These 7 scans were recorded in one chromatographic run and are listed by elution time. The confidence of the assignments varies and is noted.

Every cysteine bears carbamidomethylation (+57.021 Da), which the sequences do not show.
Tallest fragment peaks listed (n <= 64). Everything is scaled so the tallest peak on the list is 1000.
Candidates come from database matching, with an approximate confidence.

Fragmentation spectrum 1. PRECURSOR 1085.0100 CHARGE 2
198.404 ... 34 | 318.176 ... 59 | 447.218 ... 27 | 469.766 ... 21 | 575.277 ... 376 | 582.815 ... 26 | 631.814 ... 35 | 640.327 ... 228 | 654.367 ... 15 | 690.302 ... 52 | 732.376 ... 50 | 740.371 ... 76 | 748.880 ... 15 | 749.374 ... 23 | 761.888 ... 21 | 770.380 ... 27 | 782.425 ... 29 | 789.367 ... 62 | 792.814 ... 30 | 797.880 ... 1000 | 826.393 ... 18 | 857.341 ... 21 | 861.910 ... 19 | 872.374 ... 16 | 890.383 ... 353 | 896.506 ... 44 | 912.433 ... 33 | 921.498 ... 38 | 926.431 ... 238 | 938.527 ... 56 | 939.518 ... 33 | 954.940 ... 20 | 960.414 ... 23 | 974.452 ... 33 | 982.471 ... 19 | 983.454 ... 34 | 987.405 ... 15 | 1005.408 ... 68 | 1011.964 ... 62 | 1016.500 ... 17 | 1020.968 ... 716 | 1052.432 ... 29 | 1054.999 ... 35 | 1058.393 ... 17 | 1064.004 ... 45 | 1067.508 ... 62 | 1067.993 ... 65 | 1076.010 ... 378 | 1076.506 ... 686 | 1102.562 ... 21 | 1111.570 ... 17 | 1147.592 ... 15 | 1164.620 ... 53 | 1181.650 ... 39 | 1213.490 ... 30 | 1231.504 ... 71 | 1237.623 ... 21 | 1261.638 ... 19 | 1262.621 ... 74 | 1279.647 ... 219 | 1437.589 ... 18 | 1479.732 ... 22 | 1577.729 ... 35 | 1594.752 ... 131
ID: RLQQQQRPEDAEDGAEGGGK, high
Chemical formula: C86H141N31O35; Source protein: RNA cytosine C(5)-methyltransferase NSUN2 (NSUN2, Q08J23); Precursor neutral mass: 2168.005 Da
Peak identities:
318.176 y(4)
447.218 y(5)
575.277 y(7)
690.302 y(8)
890.383 y(10)
1005.408 y(11)
1231.504 y(13)
654.367 b(5)
782.425 b(6)
938.527 b(7)
1164.620 b(9)
1279.647 b(10)
640.327 b(10)^2+
1479.732 b(12)
740.371 b(12)^2+
1594.752 b(13)
797.880 b(13)^2+
826.393 b(14)^2+
861.910 b(15)^2+
926.431 b(16)^2+
954.940 b(17)^2+
983.454 b(18)^2+
1011.964 b(19)^2+
872.374 y(10)-H2O
987.405 y(11)-H2O
1213.490 y(13)-H2O
921.498 b(7)-NH3
1147.592 b(9)-NH3
1261.638 b(10)-H2O
1262.621 b(10)-NH3
631.814 b(10)-NH3^2+
1577.729 b(13)-NH3
789.367 b(13)-NH3^2+
974.452 b(18)-H2O^2+
1076.010 parent-H2O^2+
1076.506 parent-NH3^2+

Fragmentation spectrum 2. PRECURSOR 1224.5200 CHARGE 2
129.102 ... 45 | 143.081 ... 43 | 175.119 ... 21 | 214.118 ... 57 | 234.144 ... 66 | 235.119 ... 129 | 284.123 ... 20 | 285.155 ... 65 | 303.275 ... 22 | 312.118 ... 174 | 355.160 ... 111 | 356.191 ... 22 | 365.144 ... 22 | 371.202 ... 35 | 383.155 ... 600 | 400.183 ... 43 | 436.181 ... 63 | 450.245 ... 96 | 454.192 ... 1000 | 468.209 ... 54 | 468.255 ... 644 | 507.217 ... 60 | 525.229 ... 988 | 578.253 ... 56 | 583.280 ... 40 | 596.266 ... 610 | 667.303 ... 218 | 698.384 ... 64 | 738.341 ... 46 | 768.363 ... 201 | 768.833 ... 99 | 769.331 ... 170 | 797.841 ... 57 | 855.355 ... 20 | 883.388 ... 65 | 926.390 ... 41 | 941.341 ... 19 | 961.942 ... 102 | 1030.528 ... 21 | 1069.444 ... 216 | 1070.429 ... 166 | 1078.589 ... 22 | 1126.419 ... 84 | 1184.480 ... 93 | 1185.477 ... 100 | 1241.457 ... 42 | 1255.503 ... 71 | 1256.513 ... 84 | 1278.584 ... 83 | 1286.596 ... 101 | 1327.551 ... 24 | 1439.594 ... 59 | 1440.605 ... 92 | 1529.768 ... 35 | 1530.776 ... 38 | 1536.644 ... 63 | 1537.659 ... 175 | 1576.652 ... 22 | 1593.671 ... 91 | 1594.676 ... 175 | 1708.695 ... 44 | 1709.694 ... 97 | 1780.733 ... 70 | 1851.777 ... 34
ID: Q[+0.9840]AEAAAAAADGPPAADGEDGQDPHSK, moderate
Precursor neutral mass: 2447.025 Da
Peak identities:
234.144 y(2)
371.202 y(3)
468.255 y(4)
583.280 y(5)
768.363 y(7)
883.388 y(8)
1069.444 y(10)
1184.480 y(11)
1255.503 y(12)
129.102 y(1)-H2O
450.245 y(4)-H2O
312.118 b(3)-H2O
383.155 b(4)-H2O
454.192 b(5)-H2O
525.229 b(6)-H2O
596.266 b(7)-H2O
667.303 b(8)-H2O
738.341 b(9)-H2O
143.081 int(AA)
214.118 int(AAA)
235.119 int(PH)
285.155 int(AAAA)
355.160 int(PAAD)
1185.477 y(11) M+1
1256.513 y(12) M+1

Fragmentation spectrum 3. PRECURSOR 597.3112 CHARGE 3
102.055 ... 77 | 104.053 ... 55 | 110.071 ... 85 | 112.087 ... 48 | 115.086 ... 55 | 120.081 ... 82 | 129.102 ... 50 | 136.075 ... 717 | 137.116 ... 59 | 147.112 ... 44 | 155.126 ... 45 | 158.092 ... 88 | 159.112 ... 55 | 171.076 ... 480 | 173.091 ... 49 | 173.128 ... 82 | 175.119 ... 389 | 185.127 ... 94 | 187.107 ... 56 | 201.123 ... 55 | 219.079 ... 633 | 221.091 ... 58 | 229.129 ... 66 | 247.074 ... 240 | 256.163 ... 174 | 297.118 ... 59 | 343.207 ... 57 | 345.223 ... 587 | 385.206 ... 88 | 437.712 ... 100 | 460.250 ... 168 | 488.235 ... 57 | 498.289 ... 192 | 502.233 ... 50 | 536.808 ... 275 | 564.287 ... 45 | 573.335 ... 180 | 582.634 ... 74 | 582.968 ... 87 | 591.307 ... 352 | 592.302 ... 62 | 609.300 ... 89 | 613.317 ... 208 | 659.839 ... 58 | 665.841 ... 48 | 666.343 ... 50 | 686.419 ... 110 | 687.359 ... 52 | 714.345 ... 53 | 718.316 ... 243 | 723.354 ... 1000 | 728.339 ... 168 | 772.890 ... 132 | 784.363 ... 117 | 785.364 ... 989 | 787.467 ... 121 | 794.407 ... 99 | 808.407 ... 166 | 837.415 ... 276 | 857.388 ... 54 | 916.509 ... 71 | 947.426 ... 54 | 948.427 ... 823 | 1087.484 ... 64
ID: VSREMDRETLIDVAR, very high
Chemical formula: C73H128N24O26S; Source protein: T-complex protein 1 subunit zeta (CCT6A, P40227); Precursor neutral mass: 1788.912 Da
Peak identities:
175.119 y(1)
345.223 y(3)
460.250 y(4)
573.335 y(5)
686.419 y(6)
787.467 y(7)
916.509 y(8)
536.808 y(9)^2+
659.839 y(11)^2+
564.287 y(14)^3+
187.107 b(2)
343.207 b(3)
718.316 b(6)
437.712 b(7)^2+
502.233 b(8)^2+
609.300 b(10)^2+
665.841 b(11)^2+
723.354 b(12)^2+
772.890 b(13)^2+
808.407 b(14)^2+
158.092 y(1)-NH3
229.129 y(2)-NH3
837.415 y(14)-NH3^2+
857.388 b(7)-NH3
1087.484 b(9)-NH3
714.345 b(12)-H2O^2+
159.112 a(2)
591.307 parent-H2O^3+
219.079 int(MD-CO)
247.074 int(MD)
102.055 imm(E)
104.053 imm(M)
112.087 imm(R-NH3)
666.343 b(11)^2+ M+1

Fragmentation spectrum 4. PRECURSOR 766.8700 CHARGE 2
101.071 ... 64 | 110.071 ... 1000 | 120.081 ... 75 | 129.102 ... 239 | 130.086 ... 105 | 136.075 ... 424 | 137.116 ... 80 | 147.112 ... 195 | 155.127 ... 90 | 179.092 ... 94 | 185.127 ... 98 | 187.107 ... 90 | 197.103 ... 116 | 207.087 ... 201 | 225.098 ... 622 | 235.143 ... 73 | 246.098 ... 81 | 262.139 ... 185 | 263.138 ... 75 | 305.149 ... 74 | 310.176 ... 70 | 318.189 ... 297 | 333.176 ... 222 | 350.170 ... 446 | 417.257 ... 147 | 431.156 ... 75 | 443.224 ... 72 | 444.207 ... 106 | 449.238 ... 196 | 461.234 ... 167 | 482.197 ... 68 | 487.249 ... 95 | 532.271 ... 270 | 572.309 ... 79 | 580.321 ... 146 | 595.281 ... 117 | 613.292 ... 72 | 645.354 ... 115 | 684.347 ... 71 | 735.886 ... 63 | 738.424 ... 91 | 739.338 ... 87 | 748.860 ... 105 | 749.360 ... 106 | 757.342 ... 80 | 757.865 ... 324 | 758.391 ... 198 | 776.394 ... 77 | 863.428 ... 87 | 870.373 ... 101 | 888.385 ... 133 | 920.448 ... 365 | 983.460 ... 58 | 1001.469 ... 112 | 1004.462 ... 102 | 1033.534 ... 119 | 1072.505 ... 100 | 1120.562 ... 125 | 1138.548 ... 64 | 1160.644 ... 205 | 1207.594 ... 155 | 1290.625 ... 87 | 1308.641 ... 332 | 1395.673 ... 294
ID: HSTSSIGSMLAQADK, very high
Chemical formula: C62H105N19O24S; Source protein: Histone-lysine N-methyltransferase 2A (KMT2A, Q03164); Precursor neutral mass: 1531.725 Da
Peak identities:
147.112 y(1)
262.139 y(2)
333.176 y(3)
461.234 y(4)
532.271 y(5)
645.354 y(6)
776.394 y(7)
863.428 y(8)
920.448 y(9)
1033.534 y(10)
1120.562 y(11)
1207.594 y(12)
1308.641 y(13)
1395.673 y(14)
225.098 b(2)
613.292 b(6)
757.342 b(8)
888.385 b(9)
1001.469 b(10)
1072.505 b(11)
129.102 y(1)-H2O
130.086 y(1)-NH3
443.224 y(4)-H2O
444.207 y(4)-NH3
758.391 y(7)-H2O
1290.625 y(13)-H2O
207.087 b(2)-H2O
482.197 b(5)-H2O
595.281 b(6)-H2O
739.338 b(8)-H2O
870.373 b(9)-H2O
983.460 b(10)-H2O
197.103 a(2)
757.865 parent-H2O^2+
185.127 int(LA)
101.071 imm(Q)
110.071 imm(H)

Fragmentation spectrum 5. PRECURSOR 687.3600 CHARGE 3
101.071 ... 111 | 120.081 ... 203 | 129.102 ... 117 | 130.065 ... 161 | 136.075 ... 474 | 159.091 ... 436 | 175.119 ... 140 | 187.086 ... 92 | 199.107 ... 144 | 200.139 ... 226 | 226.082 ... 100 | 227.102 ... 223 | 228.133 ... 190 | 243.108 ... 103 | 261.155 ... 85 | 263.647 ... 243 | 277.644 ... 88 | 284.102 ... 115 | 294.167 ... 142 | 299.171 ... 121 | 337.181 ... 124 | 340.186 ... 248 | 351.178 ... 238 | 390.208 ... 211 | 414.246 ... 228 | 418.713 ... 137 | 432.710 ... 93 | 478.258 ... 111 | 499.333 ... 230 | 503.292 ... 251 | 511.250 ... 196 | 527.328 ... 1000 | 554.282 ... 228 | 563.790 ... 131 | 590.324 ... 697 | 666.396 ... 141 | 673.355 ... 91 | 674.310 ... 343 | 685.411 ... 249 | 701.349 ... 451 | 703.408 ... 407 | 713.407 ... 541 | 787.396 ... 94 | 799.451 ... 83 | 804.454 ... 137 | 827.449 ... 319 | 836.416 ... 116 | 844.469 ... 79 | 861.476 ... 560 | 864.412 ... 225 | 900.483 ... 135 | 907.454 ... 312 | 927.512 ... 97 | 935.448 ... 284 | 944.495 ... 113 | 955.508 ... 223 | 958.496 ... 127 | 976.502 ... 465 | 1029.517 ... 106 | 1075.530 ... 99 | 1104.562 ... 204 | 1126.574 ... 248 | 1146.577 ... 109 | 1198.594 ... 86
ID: RGSLLWNQQDGTLSLSQR isolated at M+1, high
Chemical formula: C87H143N29O29; Source protein: ER membrane protein complex subunit 10 (EMC10, Q5UCC4); Precursor neutral mass: 2059.058 Da (M+1 peak)
Peak identities:
175.119 y(1)
390.208 y(3)
503.292 y(4)
590.324 y(5)
703.408 y(6)
804.454 y(7)
861.476 y(8)
976.502 y(9)
1104.562 y(10)
414.246 b(4)
527.328 b(5)
713.407 b(6)
827.449 b(7)
955.508 b(8)
478.258 b(8)^2+
1198.594 b(10)
958.496 y(9)-H2O
499.333 a(5)
685.411 a(6)
799.451 a(7)
927.512 a(8)
243.108 int(NQ)
101.071 imm(Q)
159.091 imm(W)

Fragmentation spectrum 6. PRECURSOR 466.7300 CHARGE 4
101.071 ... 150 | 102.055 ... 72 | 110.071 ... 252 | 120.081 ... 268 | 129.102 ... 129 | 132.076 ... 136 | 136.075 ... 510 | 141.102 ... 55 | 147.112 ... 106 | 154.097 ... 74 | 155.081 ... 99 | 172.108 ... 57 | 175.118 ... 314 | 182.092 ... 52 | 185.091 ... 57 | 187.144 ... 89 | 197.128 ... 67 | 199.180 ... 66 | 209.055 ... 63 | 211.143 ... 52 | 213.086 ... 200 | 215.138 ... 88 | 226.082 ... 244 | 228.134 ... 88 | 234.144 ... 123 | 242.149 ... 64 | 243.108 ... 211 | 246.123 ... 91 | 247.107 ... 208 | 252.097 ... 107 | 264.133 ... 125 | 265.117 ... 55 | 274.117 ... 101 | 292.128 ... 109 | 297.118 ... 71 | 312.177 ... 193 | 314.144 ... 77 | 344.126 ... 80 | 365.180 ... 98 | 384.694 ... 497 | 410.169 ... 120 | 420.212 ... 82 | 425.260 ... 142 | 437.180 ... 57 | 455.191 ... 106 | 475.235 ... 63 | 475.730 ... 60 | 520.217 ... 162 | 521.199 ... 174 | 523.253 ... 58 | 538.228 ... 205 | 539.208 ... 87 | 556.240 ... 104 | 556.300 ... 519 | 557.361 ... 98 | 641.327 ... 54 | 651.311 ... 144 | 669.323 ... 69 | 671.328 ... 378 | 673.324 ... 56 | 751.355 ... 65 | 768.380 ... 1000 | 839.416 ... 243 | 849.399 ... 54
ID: QYYTLLN[+0.9840]QAPDMLHR, low; or QYYTLLNQ[+0.9840]APDMLHR, low
Localization is not certain.
Source protein: Ras GTPase-activating protein-binding protein 1 (G3BP1, Q13283); Precursor neutral mass: 1862.891 Da
Peak identities (first sequence):
175.118 y(1)
312.177 y(2)
425.260 y(3)
556.300 y(4)
671.328 y(5)
768.380 y(6)
384.694 y(6)^2+
839.416 y(7)
420.212 y(7)^2+
292.128 b(2)
455.191 b(3)
556.240 b(4)
669.323 b(5)
751.355 y(6)-NH3
475.235 y(8)-H2O^2+
475.730 y(8)-NH3^2+
274.117 b(2)-H2O
437.180 b(3)-H2O
538.228 b(4)-H2O
539.208 b(4)-NH3
651.311 b(5)-H2O
101.071 a(1)
264.133 a(2)
641.327 a(5)
185.091 int(PD-CO)
187.144 int(TL-CO)
197.128 int(TL-H2O)
213.086 int(PD)
215.138 int(TL)
247.107 int(YT-H2O)
265.117 int(YT)
344.126 int(PDM)
110.071 imm(H)
136.075 imm(Y)

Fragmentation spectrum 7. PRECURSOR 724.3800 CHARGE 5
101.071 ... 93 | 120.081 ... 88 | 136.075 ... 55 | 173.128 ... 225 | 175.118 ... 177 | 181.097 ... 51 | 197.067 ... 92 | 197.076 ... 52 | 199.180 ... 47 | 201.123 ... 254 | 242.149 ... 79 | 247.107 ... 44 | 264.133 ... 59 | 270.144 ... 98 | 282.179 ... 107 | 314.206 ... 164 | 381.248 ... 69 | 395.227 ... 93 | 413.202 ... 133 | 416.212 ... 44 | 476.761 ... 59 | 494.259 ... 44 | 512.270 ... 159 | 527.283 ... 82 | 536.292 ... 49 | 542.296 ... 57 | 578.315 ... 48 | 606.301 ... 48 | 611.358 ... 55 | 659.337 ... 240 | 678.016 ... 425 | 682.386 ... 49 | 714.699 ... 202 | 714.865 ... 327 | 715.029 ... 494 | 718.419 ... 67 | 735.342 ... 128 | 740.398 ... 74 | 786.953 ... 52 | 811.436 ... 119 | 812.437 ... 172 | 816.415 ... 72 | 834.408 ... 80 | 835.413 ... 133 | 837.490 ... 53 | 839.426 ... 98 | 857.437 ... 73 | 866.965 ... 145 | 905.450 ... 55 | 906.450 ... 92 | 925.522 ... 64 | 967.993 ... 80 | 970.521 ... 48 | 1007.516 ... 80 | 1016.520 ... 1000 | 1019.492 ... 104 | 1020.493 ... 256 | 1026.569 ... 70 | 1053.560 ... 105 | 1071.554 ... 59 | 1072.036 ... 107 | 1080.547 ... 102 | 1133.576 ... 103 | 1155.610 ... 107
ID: PSLDVFPTLTVSSIQPSDCHTTVRPAKPPVVDR isolated at M+1, high
Chemical formula: C159H258N44O50S; Source protein: STAM-binding protein (STAMBP, O95630); Precursor neutral mass: 3616.864 Da (M+1 peak)
Peak identities:
175.118 y(1)
682.386 y(6)
718.419 y(13)^2+
786.953 y(14)^2+
866.965 y(15)^2+
578.315 y(15)^3+
967.993 y(17)^2+
1016.520 y(18)^2+
678.016 y(18)^3+
1080.547 y(19)^2+
816.415 y(22)^3+
413.202 b(4)
512.270 b(5)
659.337 b(6)
857.437 b(8)
970.521 b(9)
1007.516 y(18)-H2O^2+
1072.036 y(19)-NH3^2+
494.259 b(5)-H2O
839.426 b(8)-H2O
1053.560 b(10)-H2O
173.128 int(SL-CO)
201.123 int(SL)
242.149 int(IQ)
314.206 int(LTV)
416.212 int(SSIQ)
101.071 imm(Q)
120.081 imm(F)

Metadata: Derived from Homo sapiens. Conditions of this sample: strain: HEK293; material: cells; extract: total proteome; method: SILAC labelling; fraction: 05. The proteins were cleaved with trypsin. Fragmentation | HCD.